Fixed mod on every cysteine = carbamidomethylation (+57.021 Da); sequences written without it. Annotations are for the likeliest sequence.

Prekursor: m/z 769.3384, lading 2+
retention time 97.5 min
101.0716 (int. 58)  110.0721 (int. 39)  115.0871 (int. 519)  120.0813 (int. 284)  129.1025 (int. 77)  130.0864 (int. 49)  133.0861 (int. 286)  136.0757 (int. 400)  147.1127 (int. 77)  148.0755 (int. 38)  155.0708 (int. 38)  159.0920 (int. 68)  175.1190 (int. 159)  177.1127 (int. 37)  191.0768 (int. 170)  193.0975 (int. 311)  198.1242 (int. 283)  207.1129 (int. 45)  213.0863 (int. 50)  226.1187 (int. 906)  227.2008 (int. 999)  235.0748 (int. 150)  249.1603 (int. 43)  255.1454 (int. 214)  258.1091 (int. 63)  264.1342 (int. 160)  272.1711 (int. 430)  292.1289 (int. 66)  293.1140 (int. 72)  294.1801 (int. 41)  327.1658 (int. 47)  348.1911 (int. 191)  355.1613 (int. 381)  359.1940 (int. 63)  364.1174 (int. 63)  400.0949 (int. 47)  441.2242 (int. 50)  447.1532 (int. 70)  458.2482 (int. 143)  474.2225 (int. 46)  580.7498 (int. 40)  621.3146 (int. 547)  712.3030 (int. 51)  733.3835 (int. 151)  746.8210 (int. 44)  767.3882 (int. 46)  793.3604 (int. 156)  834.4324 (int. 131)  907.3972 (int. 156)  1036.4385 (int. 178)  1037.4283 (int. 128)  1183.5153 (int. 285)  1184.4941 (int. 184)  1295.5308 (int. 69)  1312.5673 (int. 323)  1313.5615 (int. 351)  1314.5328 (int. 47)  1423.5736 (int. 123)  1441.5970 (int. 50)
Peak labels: 226.1187 = b2+, 621.3146 = y4+, 272.1711 = y2+, 136.0757 = immonium Y, 355.1613 = b3+, 1313.5615 = y10+ 13C, 1312.5673 = y10+, 1183.5153 = y9+, 120.0813 = immonium F, 198.1242 = a2+, 255.1454 = y2-NH3+, 1036.4385 = y8+, 175.1190 = y1+, 793.3604 = y6+, 907.3972 = y7+, 458.2482 = y3+, 1423.5736 = y11-NH3+, 1295.5308 = y10-NH3+, 159.0920 = immonium W, 258.1091 = internal QE, 101.0716 = immonium Q, 712.3030 = y11-NH3++, 441.2242 = y3-NH3+, 327.1658 = a3+
Call: PQEFENGDYWPR
Confidence: confident
Alternative assignments: none
Modifications: none
Elemental formula: C70H92N18O22
Calculated mass: 1536.6634 Da
Error: -0.7 ppm
Bond coverage: 9 of 11
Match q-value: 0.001
Measured neutral mass: 1536.662 Da
Order not fixed by the main ion series: P1-Q2, G7-D8

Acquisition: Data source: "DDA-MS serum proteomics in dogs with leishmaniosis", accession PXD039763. The sample under study is from Canis lupus familiaris. Serum from healthy and Leishmania-infected dogs was pooled and processed by enrichment and fractionation to build a DDA spectral library for later SWATH-MS. Proteolytic enzyme: trypsin. The mass spectrometer was Q Exactive.